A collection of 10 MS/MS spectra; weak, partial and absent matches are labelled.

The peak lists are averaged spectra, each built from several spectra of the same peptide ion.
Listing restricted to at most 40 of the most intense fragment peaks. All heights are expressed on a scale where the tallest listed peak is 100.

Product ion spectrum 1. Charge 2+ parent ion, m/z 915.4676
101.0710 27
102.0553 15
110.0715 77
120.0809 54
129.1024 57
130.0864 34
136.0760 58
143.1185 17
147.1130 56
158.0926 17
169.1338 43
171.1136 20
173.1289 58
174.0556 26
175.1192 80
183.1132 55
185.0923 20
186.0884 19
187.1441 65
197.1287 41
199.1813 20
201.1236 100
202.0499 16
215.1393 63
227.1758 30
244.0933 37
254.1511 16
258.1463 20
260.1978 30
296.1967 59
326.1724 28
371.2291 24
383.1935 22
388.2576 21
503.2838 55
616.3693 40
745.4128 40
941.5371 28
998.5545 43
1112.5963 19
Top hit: VTIEGW(+31.99)NGPVEIDQIK
Estimated confidence: 99%
Lower-ranked matches: none
Assignments:
ion	m/z
imm(Q)	101.0710
imm(E)	102.0553
y1-H2O	129.1024
y1-NH3	130.0864
y1	147.1130
int(PV-CO)	169.1338
a2	173.1289
b2-H2O	183.1132
int(TI-CO)	187.1441
int(PV)	197.1287
b2	201.1236
int(TI)	215.1393
int(DQ)	244.0933
int(GPV)	254.1511
y2	260.1978
b3-H2O	296.1967
int(PVE)	326.1724
y3-NH3	371.2291
int(GPVE)	383.1935
y3	388.2576
y4	503.2838
y5	616.3693
y6	745.4128
y8	941.5371
y9	998.5545
y10	1112.5963

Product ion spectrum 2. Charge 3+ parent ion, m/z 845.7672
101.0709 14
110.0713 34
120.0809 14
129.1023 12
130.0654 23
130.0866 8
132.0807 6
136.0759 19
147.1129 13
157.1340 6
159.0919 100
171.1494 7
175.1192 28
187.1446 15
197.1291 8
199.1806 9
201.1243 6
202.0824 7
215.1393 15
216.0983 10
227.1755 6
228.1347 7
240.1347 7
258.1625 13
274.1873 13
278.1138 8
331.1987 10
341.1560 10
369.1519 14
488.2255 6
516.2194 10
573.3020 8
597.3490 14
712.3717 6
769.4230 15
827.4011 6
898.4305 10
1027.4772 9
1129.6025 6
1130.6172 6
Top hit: LTIQVRPPM(+15.99)DDLLEADDHTIAR
Estimated confidence: 85%
Lower-ranked matches: other, probability 15%
Assignments:
ion	m/z
imm(Q)	101.0709
imm(H)	110.0713
y1	175.1192
a2	187.1446
b2-H2O	197.1291
b2	215.1393
y5	597.3490
y6	712.3717
y7	827.4011
y8	898.4305
y9	1027.4772

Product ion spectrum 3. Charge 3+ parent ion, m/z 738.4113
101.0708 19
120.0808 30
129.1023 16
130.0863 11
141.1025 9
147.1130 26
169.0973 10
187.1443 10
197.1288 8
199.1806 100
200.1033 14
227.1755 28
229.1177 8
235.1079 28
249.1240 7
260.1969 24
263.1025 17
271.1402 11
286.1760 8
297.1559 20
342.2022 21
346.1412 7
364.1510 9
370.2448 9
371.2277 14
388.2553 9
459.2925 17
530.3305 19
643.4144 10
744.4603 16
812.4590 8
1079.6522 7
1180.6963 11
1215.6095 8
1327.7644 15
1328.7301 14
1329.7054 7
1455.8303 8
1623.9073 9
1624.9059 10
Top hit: LLDFTPAQFTSLLTLAAQLK with a sodium ion in place of a proton (+21.982 Da) (unlocalised)
Estimated confidence: 90%
Lower-ranked matches: none
Assignments:
ion	m/z
imm(Q)	101.0708
imm(F)	120.0808
y1-H2O	129.1023
y1-NH3	130.0863
int(PA-CO)	141.1025
y1	147.1130
int(PA)	169.0973
a2	199.1806
int(AQ)	200.1033
b2	227.1755
int(FT)	249.1240
y2	260.1969
int(AAQ)	271.1402
int(TLA)	286.1760
int(PAQ)	297.1559
y3-H2O	370.2448
y3-NH3	371.2277
y3	388.2553
y4	459.2925
y5	530.3305
y6	643.4144
y7	744.4603

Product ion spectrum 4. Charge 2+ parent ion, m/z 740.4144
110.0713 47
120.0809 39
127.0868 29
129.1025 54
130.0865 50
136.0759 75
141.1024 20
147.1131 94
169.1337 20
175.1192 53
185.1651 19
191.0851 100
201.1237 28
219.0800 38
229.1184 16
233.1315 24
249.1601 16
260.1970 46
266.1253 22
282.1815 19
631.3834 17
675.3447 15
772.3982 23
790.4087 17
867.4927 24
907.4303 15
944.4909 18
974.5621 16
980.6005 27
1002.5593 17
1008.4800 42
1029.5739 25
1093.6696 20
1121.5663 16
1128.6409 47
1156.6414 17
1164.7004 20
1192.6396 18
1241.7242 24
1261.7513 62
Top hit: M(+15.99)APALLTGNTIVIK with a sodium ion in place of a proton (+21.982 Da); the site is not settled
Estimated confidence: 90%
Lower-ranked matches: none
Assignments:
ion	m/z
a2	191.0851
b2	219.0800
y2	282.1815
y12 2+	631.3834
y8	867.4927
y9	980.6005
y10	1093.6696
y11	1164.7004
y12	1261.7513

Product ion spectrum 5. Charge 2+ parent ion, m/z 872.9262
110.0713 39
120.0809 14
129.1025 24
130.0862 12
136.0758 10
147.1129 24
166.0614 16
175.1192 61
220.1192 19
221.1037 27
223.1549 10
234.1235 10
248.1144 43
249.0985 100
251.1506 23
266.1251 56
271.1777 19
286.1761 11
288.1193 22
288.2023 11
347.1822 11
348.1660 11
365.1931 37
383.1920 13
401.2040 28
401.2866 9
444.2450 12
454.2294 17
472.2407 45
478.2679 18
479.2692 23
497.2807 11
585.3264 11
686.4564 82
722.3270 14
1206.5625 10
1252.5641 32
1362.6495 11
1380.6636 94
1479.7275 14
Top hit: QHVPVFVTDEMVGHK with a sodium ion in place of a proton (+21.982 Da) (unlocalised)
Estimated confidence: 90%
Lower-ranked matches: none
Assignments:
ion	m/z
imm(H)	110.0713
imm(F)	120.0809
y1-H2O	129.1025
y1-NH3	130.0862
y1	147.1129
b2-H2O	248.1144
b2-NH3	249.0985
b2	266.1251
b3-H2O	347.1822
b3-NH3	348.1660
b3	365.1931
y6	722.3270
y12-H2O	1362.6495
y12	1380.6636
y13	1479.7275

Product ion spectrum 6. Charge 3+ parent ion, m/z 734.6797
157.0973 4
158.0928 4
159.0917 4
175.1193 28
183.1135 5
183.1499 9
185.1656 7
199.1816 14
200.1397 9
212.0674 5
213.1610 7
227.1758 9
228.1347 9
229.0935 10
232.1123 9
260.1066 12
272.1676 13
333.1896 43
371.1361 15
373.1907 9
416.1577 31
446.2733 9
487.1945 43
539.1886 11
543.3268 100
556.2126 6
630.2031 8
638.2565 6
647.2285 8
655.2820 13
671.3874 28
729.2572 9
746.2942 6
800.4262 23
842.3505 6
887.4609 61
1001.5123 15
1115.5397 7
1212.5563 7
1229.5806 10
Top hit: FDGNAC(+39.99)VLLNNNSEQPIGTR
Estimated confidence: 99%
Lower-ranked matches: none
Assignments:
ion	m/z
y1-NH3	158.0928
y1	175.1193
int(VL-CO)	185.1656
int(LL-CO)	199.1816
int(LN-CO)	200.1397
int(VL)	213.1610
int(LL)	227.1758
int(LN)	228.1347
int(NN)	229.0935
y5 2+	272.1676
y3	333.1896
b4-H2O	416.1577
y4	446.2733
b5-H2O	487.1945
y5	543.3268
b6-H2O	630.2031
y6	671.3874
b7-H2O	729.2572
y7	800.4262
b8-H2O	842.3505
y8	887.4609
y9	1001.5123
y10	1115.5397
y11-NH3	1212.5563
y11	1229.5806

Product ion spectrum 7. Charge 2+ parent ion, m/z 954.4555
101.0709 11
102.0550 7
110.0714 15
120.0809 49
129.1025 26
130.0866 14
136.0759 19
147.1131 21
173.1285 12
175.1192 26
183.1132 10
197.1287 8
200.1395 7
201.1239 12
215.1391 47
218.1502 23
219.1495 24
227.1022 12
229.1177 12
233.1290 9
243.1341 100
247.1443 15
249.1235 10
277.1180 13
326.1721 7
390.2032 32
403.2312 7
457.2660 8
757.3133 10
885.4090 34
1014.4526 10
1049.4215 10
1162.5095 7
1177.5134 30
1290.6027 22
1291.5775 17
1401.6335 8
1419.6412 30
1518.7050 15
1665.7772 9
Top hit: IEFVEIYEPFSEGQAK + a sodium ion in place of a proton (+21.982 Da) (site open)
Estimated confidence: 99%
Lower-ranked matches: none
Assignments:
ion	m/z
imm(Q)	101.0709
imm(E)	102.0550
imm(F)	120.0809
y1-H2O	129.1025
y1-NH3	130.0866
imm(Y)	136.0759
y1	147.1131
y2-H2O	200.1395
y2-NH3	201.1239
a2	215.1391
y2	218.1502
int(FV-CO)	219.1495
int(EP)	227.1022
int(VE)	229.1177
b2	243.1341
int(FV)	247.1443
int(EF-CO)	249.1235
int(EF)	277.1180
b3	390.2032
y4	403.2312
y8	885.4090
y9	1014.4526
y10	1177.5134
y11	1290.6027
y12-H2O	1401.6335
y12	1419.6412
y13	1518.7050
y14	1665.7772

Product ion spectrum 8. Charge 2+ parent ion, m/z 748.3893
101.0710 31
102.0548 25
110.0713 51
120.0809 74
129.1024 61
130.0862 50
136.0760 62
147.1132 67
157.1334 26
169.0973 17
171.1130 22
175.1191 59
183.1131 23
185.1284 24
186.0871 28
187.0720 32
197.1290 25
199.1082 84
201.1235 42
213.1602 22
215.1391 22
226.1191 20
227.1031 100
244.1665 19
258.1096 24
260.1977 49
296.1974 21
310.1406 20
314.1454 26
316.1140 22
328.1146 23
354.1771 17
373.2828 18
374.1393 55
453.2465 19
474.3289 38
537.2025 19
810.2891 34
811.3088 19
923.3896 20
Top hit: PEM(+15.99)YASDLVTLLK
Estimated confidence: 99%
Lower-ranked matches: none
Assignments:
ion	m/z
imm(E)	102.0548
y1-H2O	129.1024
y1-NH3	130.0862
imm(Y)	136.0760
y1	147.1132
int(VT-H2O)	183.1131
int(TL-H2O)	197.1290
a2	199.1082
int(VT)	201.1235
int(LV)	213.1602
int(TL)	215.1391
b2	227.1031
y2	260.1977
b3-CH4SO	310.1406
y3	373.2828
b3	374.1393
y4	474.3289
b4	537.2025
b8	923.3896

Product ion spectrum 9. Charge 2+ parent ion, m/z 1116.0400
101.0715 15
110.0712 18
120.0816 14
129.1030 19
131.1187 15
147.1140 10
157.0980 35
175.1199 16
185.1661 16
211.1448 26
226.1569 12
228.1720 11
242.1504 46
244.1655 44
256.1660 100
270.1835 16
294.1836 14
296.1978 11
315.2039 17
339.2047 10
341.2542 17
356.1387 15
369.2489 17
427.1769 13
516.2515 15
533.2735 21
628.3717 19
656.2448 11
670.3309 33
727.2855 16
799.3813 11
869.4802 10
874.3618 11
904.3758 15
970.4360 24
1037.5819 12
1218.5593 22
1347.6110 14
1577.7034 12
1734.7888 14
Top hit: VGVLQGTTQETFGNEHW(+31.99)APK
Estimated confidence: 99%
Lower-ranked matches: none
Assignments:
ion	m/z
imm(Q)	101.0715
imm(H)	110.0712
imm(F)	120.0816
a2	129.1030
y1	147.1140
b2	157.0980
y2-H2O	226.1569
a3	228.1720
int(LQ)	242.1504
y2	244.1655
b3	256.1660
int(GVL)	270.1835
y3	315.2039
a4	341.2542
int(HW(+31.99))	356.1387
b4	369.2489
int(HW(+31.99)A)	427.1769
y4-NH3	516.2515
y4	533.2735
y5	670.3309
y6	799.3813
y8	970.4360
y10	1218.5593
y11	1347.6110
y15	1734.7888

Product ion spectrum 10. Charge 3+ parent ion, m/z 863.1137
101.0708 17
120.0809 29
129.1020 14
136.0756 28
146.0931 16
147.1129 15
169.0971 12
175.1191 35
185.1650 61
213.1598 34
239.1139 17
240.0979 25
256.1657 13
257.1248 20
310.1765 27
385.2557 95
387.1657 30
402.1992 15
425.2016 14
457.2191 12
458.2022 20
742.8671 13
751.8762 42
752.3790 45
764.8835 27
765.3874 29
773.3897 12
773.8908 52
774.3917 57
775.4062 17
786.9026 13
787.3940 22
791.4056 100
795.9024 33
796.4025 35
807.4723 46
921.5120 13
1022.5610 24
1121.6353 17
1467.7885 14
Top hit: VIASTKPAQTTVYLEQPEAIDYK and a sodium ion in place of a proton (+21.982 Da), position not fixed by the fragments
Estimated confidence: 60%
Lower-ranked matches: other, probability 40%
Assignments:
ion	m/z
imm(Q)	101.0708
y1-H2O	129.1020
imm(Y)	136.0756
y1	147.1129
a2	185.1650
b2	213.1598
y2	310.1765
int(AQTT)	402.1992
y3	425.2016

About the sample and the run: Taxon: Escherichia coli. Fragmented using HCD.